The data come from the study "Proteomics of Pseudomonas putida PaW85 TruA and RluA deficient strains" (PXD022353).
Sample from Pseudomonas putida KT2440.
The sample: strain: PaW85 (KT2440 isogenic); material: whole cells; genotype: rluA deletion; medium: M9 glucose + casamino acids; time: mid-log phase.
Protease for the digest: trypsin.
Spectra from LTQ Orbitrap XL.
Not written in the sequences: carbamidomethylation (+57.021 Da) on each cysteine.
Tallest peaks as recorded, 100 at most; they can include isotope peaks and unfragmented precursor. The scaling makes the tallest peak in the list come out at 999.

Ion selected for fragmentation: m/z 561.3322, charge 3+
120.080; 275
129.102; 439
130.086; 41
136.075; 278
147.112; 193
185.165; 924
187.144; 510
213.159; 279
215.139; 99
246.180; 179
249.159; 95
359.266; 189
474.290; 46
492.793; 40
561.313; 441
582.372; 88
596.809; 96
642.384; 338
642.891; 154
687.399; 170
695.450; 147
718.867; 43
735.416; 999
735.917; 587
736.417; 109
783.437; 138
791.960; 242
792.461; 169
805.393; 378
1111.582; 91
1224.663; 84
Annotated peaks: y1 147.112; y2 246.180; y3 359.266; y4 474.290; y7 687.399; y12^2+ 642.384; y14^2+ 735.416; y15^2+ 791.960; b2 213.159; b7 783.437; y1-H2O 129.102; y1-NH3 130.086; a2 185.165; y12^2+ isotope 642.891; y14^2+ isotope 735.917; y14^2+ 2nd isotope 736.417; y15^2+ isotope 792.461
Plausible peptides: {"VLADDRLVIGGVN[Deamidated]LVK": 0.98}
Elemental formula: C75H132N20O23
Monoisotopic mass: 1680.9774 Da
Error: -1.6 ppm
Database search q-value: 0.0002
Organism: Pseudomonas putida
Residues whose order the peaks leave open: A3-D4, D5-L7, V8-I9, G10-V12